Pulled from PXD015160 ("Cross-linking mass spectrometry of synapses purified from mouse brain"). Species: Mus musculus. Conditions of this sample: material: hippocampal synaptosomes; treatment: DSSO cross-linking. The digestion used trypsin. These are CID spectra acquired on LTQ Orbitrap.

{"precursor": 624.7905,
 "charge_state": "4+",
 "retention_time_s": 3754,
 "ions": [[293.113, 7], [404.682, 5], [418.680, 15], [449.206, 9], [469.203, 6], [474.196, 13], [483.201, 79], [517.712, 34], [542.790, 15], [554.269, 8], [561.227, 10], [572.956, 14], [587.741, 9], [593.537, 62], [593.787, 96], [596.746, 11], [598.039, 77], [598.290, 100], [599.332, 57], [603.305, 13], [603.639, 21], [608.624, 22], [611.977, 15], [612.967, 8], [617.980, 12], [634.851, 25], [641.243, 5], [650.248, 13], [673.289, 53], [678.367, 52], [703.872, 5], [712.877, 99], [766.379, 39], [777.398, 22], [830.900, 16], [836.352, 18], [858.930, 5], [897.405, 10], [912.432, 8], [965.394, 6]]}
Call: none found
Observed mass: 2495.133 Da